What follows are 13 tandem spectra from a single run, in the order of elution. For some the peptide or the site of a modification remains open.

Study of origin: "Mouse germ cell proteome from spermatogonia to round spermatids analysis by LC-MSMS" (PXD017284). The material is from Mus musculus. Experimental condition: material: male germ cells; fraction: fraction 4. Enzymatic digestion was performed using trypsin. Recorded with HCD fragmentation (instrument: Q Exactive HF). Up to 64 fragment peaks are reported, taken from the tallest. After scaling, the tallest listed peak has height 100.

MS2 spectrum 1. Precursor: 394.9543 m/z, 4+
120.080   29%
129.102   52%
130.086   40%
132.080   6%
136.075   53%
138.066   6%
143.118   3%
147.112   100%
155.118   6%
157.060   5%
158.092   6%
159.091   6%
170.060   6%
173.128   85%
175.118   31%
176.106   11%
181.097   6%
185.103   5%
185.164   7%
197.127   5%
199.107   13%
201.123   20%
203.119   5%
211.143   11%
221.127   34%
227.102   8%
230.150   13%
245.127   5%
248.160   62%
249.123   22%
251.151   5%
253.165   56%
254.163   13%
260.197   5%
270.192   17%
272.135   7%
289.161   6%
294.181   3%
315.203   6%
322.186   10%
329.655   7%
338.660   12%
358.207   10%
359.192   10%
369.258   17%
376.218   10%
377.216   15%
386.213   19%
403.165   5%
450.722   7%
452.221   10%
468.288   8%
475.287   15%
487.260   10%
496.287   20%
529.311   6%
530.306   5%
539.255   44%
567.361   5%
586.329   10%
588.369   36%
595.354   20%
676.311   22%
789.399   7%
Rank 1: LRPEYQLHSYNR as its M+1 isotope (confidence 0.99)
Formula: C70H106N22O20; Cleavages seen: 8 of 11; Neutral mass: 1575.788 Da (M+1 peak); Order not shown by the fragments: L1-R2, P3-E4, Y5-Q6
Ions assigned:
mz,ion
175.118,y1+
289.161,y2+
452.221,y3+
539.255,y4+
676.311,y5+
338.660,y5++
789.399,y6+
270.192,b2+
496.287,b4+
158.092,y1-NH3+
272.135,y2-NH3+
329.655,y5-H2O++
450.722,y7-NH3++
253.165,b2-NH3+
468.288,a4+
136.075,imm. Y

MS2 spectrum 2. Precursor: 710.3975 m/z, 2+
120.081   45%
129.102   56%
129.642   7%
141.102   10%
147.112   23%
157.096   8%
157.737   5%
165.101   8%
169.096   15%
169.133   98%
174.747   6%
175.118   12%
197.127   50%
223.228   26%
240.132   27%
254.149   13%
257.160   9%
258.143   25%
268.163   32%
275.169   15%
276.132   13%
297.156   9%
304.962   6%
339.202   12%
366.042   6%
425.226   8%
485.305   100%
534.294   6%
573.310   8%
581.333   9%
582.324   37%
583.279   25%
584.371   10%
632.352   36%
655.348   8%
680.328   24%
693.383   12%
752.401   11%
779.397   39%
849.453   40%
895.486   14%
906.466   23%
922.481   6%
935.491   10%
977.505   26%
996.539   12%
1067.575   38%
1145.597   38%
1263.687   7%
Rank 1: GVPVATSSHVPIQK (confidence 0.99)
Formula: C63H106N18O19; Cleavages seen: 9 of 13; Neutral mass: 1418.780 Da; Peptide ends: one end was not made by the enzyme; Order not shown by the fragments: G1-V2, S7-H9, P11-I12
Ions assigned:
mz,ion
147.112,y1+
275.169,y2+
485.305,y4+
584.371,y5+
895.486,y8+
996.539,y9+
1067.575,y10+
534.294,y10++
1263.687,y12+
632.352,y12++
157.096,b2+
254.149,b3+
935.491,b10+
573.310,b12++
257.160,y2-H2O+
258.143,y2-NH3+
129.102,a2+
268.163,internal PVA
339.202,internal PIQ

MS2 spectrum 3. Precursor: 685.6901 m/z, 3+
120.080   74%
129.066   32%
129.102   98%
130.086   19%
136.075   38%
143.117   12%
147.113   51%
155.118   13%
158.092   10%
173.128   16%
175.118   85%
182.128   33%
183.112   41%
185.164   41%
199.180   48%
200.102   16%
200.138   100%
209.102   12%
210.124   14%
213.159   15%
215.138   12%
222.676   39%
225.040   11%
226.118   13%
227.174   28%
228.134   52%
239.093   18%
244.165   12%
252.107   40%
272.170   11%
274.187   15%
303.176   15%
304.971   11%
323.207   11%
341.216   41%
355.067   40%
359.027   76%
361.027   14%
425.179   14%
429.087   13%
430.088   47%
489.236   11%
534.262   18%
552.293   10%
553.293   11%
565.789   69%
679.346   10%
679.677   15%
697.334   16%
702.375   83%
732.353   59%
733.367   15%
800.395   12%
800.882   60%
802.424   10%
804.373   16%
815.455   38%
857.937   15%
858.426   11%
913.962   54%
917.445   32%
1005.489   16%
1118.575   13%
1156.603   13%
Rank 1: QVLLHAFDGRPSVAMEGAR as its M+1 isotope (confidence 0.99)
Formula: C89H144N28O26S; Cleavages seen: 9 of 18; Neutral mass: 2054.048 Da (M+1 peak); Order not shown by the fragments: Q1-V2, A6-D8, G9-R10, P11-S12, V13-E16, G17-A18
Ions assigned:
mz,ion
175.118,y1+
303.176,y3+
733.367,y7+
917.445,y9+
565.789,y11++
732.353,y14++
800.882,y15++
913.962,y17++
228.134,b2+
341.216,b3+
158.092,y1-NH3+
210.124,b2-H2O+
323.207,b3-H2O+
702.375,b13-NH3++
200.138,a2+
679.346,precursor-H2O+++
679.677,precursor-NH3+++
129.066,internal GA
185.164,internal VL-CO
199.180,internal LL-CO
209.102,internal HA
213.159,internal VL
227.174,internal LL
120.080,imm. F

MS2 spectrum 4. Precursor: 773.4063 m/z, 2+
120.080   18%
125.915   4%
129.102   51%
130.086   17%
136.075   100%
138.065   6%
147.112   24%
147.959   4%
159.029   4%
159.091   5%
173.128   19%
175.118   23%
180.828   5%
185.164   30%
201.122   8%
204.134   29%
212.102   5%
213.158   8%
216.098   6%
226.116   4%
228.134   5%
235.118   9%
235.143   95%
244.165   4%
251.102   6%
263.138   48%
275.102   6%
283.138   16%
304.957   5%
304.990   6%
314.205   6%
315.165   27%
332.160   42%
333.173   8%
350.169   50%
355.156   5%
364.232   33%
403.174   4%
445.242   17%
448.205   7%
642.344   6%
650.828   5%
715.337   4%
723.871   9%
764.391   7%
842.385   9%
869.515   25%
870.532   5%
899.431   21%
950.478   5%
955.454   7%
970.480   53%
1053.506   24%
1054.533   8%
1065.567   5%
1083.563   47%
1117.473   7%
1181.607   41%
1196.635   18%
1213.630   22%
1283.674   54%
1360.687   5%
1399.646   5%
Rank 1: VYSILASTLKDEGK plus a sodium ion in place of a proton (+21.982 Da), site not determined (confidence 0.90)
Neutral mass: 1544.798 Da
Ions assigned:
mz,ion
147.112,y1+
204.134,y2+
333.173,y3+
899.431,y8+
970.480,y9+
1083.563,y10+
1196.635,y11+
1283.674,y12+
642.344,y12++
723.871,y13++
263.138,b2+
350.169,b3+
1213.630,b11+
129.102,y1-H2O+
130.086,y1-NH3+
315.165,y3-H2O+
1065.567,y10-H2O+
332.160,b3-H2O+
445.242,b4-H2O+
235.143,a2+
764.391,precursor-H2O++
173.128,internal SI-CO
201.122,internal SI
251.102,internal YS
314.205,internal SIL
136.075,imm. Y

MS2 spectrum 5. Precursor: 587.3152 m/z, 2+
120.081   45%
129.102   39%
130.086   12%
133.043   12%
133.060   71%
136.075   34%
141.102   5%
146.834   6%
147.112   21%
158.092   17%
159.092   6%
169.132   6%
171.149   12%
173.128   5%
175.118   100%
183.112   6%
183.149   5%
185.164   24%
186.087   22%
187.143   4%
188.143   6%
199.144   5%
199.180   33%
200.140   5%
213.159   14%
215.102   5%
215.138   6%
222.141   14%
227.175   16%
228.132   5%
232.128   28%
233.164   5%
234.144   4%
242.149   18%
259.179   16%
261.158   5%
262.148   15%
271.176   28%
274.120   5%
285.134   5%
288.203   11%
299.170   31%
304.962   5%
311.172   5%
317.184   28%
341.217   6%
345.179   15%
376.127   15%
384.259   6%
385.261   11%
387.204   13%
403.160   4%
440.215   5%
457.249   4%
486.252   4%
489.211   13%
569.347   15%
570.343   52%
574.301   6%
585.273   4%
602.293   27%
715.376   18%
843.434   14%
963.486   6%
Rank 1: LLC(+57.02)SQLQVVN (confidence 0.99)
Formula: C50H88N14O16S; Cleavages seen: 7 of 9; Neutral mass: 1172.616 Da; Peptide ends: one end was not made by the enzyme; Order not shown by the fragments: S4-Q5
Ions assigned:
mz,ion
133.060,y1+
232.128,y2+
227.175,b2+
387.204,b3+
602.293,b5+
715.376,b6+
843.434,b7+
215.102,y2-NH3+
585.273,b5-NH3+
199.180,a2+
574.301,a5+
341.217,internal LQV
376.127,internal C(+57.02)SQ
489.211,internal LC(+57.02)SQ
133.043,imm. C(cam)

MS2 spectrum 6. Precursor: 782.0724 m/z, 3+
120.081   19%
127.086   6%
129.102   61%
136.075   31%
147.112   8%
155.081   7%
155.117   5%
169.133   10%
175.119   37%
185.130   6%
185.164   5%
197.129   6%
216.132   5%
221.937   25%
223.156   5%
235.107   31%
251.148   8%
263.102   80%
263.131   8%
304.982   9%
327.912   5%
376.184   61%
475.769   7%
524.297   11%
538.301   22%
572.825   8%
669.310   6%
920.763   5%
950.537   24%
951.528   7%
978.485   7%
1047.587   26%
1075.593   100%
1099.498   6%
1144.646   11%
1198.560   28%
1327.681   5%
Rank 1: GRPPEMPVNYGPPPSLVEIHR as its M+2 isotope (confidence 0.90)
Formula: C105H164N30O29S; Cleavages seen: 5 of 20; Neutral mass: 2343.195 Da (M+2 peak); Order not shown by the fragments: G1-N9, Y10-G11, P14-H20
Ions assigned:
mz,ion
175.119,y1+
950.537,y8+
475.769,y8++
1047.587,y9+
524.297,y9++
1144.646,y10+
572.825,y10++
978.485,b9+
1198.560,b11+
136.075,imm. Y

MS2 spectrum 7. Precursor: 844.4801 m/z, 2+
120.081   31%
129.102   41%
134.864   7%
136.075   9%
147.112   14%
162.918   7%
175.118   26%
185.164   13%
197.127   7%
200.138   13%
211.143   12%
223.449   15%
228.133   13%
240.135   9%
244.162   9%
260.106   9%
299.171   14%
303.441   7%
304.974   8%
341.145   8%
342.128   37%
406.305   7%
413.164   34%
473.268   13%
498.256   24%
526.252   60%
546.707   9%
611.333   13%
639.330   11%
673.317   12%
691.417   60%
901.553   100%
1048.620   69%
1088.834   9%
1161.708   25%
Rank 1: LPEDAIFPLPPPRPK as its M+1 isotope (confidence 0.99)
Formula: C81H127N19O20; Cleavages seen: 7 of 14; Neutral mass: 1686.946 Da (M+1 peak); Order not shown by the fragments: L1-P2, E3-A5, P8-L9, P10-R13
Ions assigned:
mz,ion
147.112,y1+
244.162,y2+
691.417,y6+
901.553,y8+
1048.620,y9+
1161.708,y10+
211.143,b2+
526.252,b5+
639.330,b6+
129.102,y1-H2O+
498.256,a5+
611.333,a6+
342.128,internal PED
413.164,internal PEDA
673.317,internal PEDAIF
120.081,imm. F

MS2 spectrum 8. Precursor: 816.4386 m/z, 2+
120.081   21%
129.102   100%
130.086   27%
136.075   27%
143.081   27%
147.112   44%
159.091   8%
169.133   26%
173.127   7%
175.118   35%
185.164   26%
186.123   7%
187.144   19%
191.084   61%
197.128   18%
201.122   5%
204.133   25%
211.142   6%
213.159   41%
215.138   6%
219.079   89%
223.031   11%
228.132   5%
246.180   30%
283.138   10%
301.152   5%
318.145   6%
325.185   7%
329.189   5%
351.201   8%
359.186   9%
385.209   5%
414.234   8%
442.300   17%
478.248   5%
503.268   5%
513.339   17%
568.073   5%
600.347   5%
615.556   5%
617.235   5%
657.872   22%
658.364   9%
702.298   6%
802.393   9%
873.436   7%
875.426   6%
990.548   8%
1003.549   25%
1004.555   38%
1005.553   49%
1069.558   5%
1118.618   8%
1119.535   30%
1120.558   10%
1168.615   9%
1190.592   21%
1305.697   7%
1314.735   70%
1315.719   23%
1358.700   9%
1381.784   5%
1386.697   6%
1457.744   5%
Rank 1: SMVPVQVQLDAPVVK with a sodium ion in place of a proton (+21.982 Da) (unlocalised) (confidence 0.90)
Neutral mass: 1630.863 Da
Ions assigned:
mz,ion
147.112,y1+
246.180,y2+
442.300,y4+
513.339,y5+
990.548,y9+
1118.618,y10+
1314.735,y12+
657.872,y12++
219.079,b2+
318.145,b3+
1119.535,b10+
1190.592,b11+
1386.697,b13+
129.102,y1-H2O+
130.086,y1-NH3+
600.347,y11-H2O++
191.084,a2+
1358.700,a13+
325.185,internal PVQ

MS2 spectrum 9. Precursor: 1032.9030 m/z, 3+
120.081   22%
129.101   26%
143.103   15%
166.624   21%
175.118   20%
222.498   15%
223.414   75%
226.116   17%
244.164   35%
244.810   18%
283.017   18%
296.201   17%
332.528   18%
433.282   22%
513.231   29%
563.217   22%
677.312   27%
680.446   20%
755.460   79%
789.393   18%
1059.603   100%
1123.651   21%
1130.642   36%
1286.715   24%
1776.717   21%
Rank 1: KTVLEALPVATPGASAETAGVAPTASTAVATIK as its M+3 isotope (confidence 0.60)
Neutral mass: 3095.687 Da (M+3 peak)
Ions assigned:
mz,ion
1059.603,y11+
1130.642,y12+
1286.715,y14+
755.460,b7+
1123.651,b11+
129.101,y1-H2O+
226.116,internal PGA

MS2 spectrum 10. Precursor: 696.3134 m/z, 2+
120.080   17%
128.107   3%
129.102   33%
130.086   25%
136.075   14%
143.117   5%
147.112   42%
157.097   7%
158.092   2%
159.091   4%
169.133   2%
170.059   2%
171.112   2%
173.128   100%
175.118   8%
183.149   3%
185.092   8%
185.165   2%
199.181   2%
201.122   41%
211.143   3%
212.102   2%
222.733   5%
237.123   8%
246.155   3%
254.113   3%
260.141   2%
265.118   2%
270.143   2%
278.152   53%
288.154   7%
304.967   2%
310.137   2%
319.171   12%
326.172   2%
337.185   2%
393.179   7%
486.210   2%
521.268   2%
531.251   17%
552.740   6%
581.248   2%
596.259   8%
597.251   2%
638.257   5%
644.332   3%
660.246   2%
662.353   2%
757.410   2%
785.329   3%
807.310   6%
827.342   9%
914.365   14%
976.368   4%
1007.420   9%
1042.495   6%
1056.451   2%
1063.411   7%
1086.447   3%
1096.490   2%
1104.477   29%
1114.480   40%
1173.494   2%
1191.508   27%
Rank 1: no confident match
Neutral mass: 1390.612 Da

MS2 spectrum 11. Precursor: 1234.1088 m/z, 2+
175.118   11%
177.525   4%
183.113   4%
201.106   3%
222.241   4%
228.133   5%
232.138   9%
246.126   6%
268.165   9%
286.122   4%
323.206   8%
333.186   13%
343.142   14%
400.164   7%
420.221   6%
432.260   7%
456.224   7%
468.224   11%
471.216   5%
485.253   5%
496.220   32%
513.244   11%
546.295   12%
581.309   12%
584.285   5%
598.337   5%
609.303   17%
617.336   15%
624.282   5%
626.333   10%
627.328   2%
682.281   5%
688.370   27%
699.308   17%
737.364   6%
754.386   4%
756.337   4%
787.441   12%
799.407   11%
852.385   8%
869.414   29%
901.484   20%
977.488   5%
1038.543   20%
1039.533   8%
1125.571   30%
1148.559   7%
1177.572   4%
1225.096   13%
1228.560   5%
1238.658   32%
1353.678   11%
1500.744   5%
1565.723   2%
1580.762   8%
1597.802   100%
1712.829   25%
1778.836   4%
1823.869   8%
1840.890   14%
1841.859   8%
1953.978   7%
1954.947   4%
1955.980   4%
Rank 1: LGPMNLQDPFDLSHNVAANVTGR as its M+1 isotope (confidence 0.99)
Formula: C106H168N32O34S; Cleavages seen: 20 of 22; Neutral mass: 2466.203 Da (M+1 peak); Order not shown by the fragments: L1-G2, M4-N5
Ions assigned:
mz,ion
175.118,y1+
232.138,y2+
333.186,y3+
432.260,y4+
546.295,y5+
617.336,y6+
688.370,y7+
787.441,y8+
901.484,y9+
1038.543,y10+
1125.571,y11+
1238.658,y12+
1353.678,y13+
1500.744,y14+
1597.802,y15+
799.407,y15++
1712.829,y16+
1840.890,y17+
1953.978,y18+
977.488,y18++
1148.559,y21++
268.165,b3+
513.244,b5+
626.333,b6+
754.386,b7+
869.414,b8+
1228.560,b11+
1565.723,b14+
1778.836,b16+
1580.762,y15-NH3+
1823.869,y17-NH3+
496.220,b5-NH3+
609.303,b6-NH3+
737.364,b7-NH3+
852.385,b8-NH3+
485.253,a5+
598.337,a6+
1225.096,precursor-NH3++
228.133,internal NL
286.122,internal GPM
343.142,internal PMN
400.164,internal GPMN
456.224,internal PMNL
471.216,internal NLQD
584.285,internal PMNLQ
699.308,internal PMNLQD

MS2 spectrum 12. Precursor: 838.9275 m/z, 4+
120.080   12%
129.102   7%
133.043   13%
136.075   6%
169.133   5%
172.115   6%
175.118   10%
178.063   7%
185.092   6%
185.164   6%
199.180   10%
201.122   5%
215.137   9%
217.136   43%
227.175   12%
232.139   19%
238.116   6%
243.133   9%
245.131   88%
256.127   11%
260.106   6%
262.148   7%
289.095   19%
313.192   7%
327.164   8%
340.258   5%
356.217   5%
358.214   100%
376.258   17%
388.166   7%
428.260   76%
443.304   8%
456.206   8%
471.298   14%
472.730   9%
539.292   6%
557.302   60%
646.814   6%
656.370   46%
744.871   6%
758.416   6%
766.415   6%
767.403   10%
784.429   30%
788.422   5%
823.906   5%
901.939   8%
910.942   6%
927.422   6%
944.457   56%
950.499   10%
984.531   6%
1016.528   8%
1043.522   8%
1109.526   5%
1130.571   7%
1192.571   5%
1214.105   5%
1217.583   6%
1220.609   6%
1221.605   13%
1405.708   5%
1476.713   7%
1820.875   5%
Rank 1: MLLLPSAAEGQGTAITHALTSASSVC(+57.02)QVEPVGR as its M+1 isotope (confidence 0.90)
Formula: C142H239N41O48S2; Cleavages seen: 13 of 32; Neutral mass: 3351.681 Da (M+1 peak); Order not shown by the fragments: M1-L2, P5-L19, T20-A22, P30-V31
Ions assigned:
mz,ion
175.118,y1+
232.139,y2+
428.260,y4+
557.302,y5+
656.370,y6+
784.429,y7+
944.457,y8+
472.730,y8++
1043.522,y9+
1217.583,y11+
1476.713,y14+
245.131,b2+
358.214,b3+
471.298,b4+
539.292,y5-H2O+
766.415,y7-H2O+
767.403,y7-NH3+
217.136,a2+
443.304,a4+
185.092,internal PS
199.180,internal LL-CO
215.137,internal IT
227.175,internal LL
238.116,internal PSA-H2O
256.127,internal PSA
260.106,internal VC(+57.02)
289.095,internal C(+57.02)Q
327.164,internal PSAA
340.258,internal LLL
388.166,internal VC(+57.02)Q
456.206,internal PSAAE
133.043,imm. C(cam)

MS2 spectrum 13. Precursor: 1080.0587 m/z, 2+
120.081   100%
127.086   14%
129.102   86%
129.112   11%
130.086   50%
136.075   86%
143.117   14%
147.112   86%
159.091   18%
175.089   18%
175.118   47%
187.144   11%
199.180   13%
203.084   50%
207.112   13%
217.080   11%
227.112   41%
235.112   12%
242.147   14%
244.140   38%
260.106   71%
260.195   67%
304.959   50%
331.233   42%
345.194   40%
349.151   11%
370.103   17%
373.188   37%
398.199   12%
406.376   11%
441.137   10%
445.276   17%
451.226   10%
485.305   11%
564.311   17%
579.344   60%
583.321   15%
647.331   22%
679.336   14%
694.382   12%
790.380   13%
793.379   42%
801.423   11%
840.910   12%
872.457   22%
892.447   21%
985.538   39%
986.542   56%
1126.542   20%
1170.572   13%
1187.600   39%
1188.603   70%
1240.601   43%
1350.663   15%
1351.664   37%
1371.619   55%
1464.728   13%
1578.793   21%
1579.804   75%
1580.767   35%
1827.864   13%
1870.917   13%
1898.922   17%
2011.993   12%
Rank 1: SRPLEFAAISDYLDTFALK as its M+2 isotope (confidence 0.99)
Formula: C100H153N23O30; Cleavages seen: 12 of 18; Neutral mass: 2158.103 Da (M+2 peak); Order not shown by the fragments: S1-R2, P3-E5, F6-A7, S10-D11, T15-F16
Ions assigned:
mz,ion
147.112,y1+
260.195,y2+
331.233,y3+
579.344,y5+
694.382,y6+
244.140,b2+
583.321,b5+
801.423,b7+
872.457,b8+
985.538,b9+
1187.600,b11+
1350.663,b12+
1578.793,b14+
129.102,y1-H2O+
130.086,y1-NH3+
227.112,b2-NH3+
1170.572,b11-NH3+
120.081,imm. F
129.112,imm. R
136.075,imm. Y
986.542,b9+ iso1
1188.603,b11+ iso1
1351.664,b12+ iso1
1579.804,b14+ iso1